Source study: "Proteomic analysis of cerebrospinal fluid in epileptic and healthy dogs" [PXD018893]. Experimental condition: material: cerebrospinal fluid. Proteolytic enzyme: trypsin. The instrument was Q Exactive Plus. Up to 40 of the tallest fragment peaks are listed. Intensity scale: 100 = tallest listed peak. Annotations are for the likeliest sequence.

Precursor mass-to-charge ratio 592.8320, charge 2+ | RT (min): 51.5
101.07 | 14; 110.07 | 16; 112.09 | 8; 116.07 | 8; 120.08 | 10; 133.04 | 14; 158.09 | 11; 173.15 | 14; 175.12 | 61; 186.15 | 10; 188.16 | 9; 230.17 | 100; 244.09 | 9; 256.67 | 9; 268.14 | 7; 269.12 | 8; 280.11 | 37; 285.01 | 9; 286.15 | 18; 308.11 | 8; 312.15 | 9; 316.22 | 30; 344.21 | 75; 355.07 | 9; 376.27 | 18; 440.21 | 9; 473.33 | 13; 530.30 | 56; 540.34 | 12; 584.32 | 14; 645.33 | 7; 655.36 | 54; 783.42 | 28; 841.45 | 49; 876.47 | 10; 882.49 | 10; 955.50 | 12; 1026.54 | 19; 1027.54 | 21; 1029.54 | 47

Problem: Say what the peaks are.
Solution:
y1: 175.12
y5: 645.33
y7: 841.45
b1: 344.21
b3: 540.34
b4: 655.36
b5: 783.42
b6: 882.49
y1-NH3: 158.09
y2-NH3: 286.15
a1: 316.22
prec-NH3^2: 584.32
internal DQ: 244.09
internal PVD: 312.15
internal PVDQ: 440.21
immonium Q: 101.07
immonium R-NH3: 112.09
tag ion: 230.17

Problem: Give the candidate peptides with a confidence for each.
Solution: [TMT6plex]-NPVDQVQR
Match probability: 99%

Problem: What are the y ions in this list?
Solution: y1, y5 and y7.

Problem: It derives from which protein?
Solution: Haptoglobin (HP, P19006), residues 77 to 84 (not unique: other genes encoding it, 2).

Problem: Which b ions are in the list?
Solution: b1, b3, b4, b5 and b6.

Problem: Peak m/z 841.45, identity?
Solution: m/z 841.45 is identified as y7, representing the last 7 residues (PVDQVQR), charge 1+.